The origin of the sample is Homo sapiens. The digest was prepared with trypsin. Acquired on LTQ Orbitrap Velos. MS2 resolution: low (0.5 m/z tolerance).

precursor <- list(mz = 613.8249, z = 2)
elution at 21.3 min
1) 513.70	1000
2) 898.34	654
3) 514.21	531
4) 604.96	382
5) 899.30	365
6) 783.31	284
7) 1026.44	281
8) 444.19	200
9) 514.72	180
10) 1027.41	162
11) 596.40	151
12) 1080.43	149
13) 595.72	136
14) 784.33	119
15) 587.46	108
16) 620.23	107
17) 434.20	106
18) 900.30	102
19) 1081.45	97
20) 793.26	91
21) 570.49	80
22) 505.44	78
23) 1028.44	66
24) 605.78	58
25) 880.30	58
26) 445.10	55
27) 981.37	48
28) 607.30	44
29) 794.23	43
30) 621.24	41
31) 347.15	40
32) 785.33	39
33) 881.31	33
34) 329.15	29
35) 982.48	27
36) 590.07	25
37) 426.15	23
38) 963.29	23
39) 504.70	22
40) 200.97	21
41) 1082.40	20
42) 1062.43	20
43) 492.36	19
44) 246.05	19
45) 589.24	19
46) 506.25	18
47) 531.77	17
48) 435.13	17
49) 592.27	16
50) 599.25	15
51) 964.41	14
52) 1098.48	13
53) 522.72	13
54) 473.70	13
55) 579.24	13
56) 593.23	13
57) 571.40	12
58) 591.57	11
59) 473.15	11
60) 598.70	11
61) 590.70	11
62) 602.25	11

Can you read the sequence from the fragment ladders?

With a charge of 2+, the precursor at m/z 613.8249 amounts to 1225.635 Da as a neutral molecule.

In the y series, reading runs from the C-terminus and begins at water plus a proton (19.018):
y2 246.05: +227.03 = tentatively A + R, or K/Q + V, or L/I + N, order unknown
y3 347.15: +101.10 = T
y4 434.20: +87.05 = S
y5 620.23: +186.03 = W
y6 783.31: +163.08 = Y
y7 898.34: +115.03 = D
y8 1026.44: +128.10 = K/Q
Last y -> MH+ (whole peptide): 200.20 = tentatively A + E, or C + P, or L/I + S, or T + V, order unknown

For the b series, read from the N-terminus and start from a proton (1.007):
b2 200.97: +199.96 = tentatively A + E, or C + P, or L/I + S, or T + V, order unknown
b4 444.19: +243.22 = tentatively D + K/Q, or E + N, or G + W, or R + S, order unknown
b5 607.30: +163.11 = Y
b6 793.26: +185.96 = W
b8 981.37: +188.11 = tentatively G + M, or S + T, order unknown
b9 1080.43: +99.06 = V
Difference between MH+ less water and the last b ion: 128.20 = K/Q

Partial sequence: [199.96](K/Q)DYWSTV(K/Q).

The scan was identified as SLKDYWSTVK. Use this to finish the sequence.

- SL: calculated 200.116, observed 199.96
Calculated mass 1225.634 Da; observed 1225.635 Da.

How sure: firm
Identified fragments: y8++ at 513.70, y7 at 898.34, p-H2O++ at 604.96, y7 isotope at 899.30, y6 at 783.31, y8 at 1026.44, b4 at 444.19, y8 isotope at 1027.41, b9 at 1080.43, y6 isotope at 784.33, y5 at 620.23, y4 at 434.20, b9 isotope at 1081.45, b6 at 793.26, b4 isotope at 445.10, b8 at 981.37, b5 at 607.30, b6 isotope at 794.23, y5 isotope at 621.24, y3 at 347.15, b8 isotope at 982.48, b5-NH3 at 590.07, b4-H2O at 426.15, b8-H2O at 963.29, y8-H2O++ at 504.70, b2 at 200.97, y2 at 246.05, b5-H2O at 589.24, y4 isotope at 435.13